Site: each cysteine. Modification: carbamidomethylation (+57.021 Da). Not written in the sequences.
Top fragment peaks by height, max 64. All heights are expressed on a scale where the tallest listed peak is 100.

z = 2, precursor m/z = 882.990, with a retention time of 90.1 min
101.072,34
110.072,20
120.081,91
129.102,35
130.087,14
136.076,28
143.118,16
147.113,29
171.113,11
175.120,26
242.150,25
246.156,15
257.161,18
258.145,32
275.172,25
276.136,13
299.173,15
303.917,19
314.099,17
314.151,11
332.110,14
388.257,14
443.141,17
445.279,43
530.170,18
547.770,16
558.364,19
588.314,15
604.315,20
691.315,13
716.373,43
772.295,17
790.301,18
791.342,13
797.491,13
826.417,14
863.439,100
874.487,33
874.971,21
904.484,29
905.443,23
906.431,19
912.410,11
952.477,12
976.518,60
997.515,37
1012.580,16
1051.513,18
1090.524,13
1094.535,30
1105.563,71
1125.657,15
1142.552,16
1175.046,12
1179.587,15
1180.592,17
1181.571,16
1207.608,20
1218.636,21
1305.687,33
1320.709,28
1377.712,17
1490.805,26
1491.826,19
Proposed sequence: MRVESLSYQLLGLQK
Confidence: almost certain, 99%
Modifications: none
Formula: C78H133N21O23S
Calculated mass: 1763.9604 Da
Cleavages seen: 7 of 14
Fragment ions: 147.113 -> y1 | 275.172 -> y2 | 388.257 -> y3 | 445.279 -> y4 | 558.364 -> y5 | 716.373 -> b6 | 1094.535 -> b9 | 547.770 -> b9++ | 1207.608 -> b10 | 604.315 -> b10++ | 1320.709 -> b11 | 1377.712 -> b12 | 1490.805 -> b13 | 129.102 -> y1-H2O | 130.087 -> y1-NH3 | 257.161 -> y2-H2O | 258.145 -> y2-NH3 | 874.487 -> precursor-NH3++ | 299.173 -> internal GLQ | 101.072 -> Q immonium | 136.076 -> Y immonium
Probably co-isolated: DDTESLEIFQNEVAR (2+), giving 175.120 -> y1 | 246.156 -> y2 | 332.110 -> b3 | 588.314 -> y5 | 863.439 -> y7 | 976.518 -> y8 | 1105.563 -> y9 | 1305.687 -> y11

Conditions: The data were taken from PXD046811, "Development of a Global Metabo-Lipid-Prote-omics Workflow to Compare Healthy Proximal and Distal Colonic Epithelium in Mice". This one is from Mus musculus. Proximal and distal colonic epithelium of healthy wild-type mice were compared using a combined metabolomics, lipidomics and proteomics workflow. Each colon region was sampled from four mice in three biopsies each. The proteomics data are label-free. Sample details: genotype: wild type; health: healthy. Enzyme: trypsin. How were the spectra acquired? On Q Exactive HF-X, using HCD.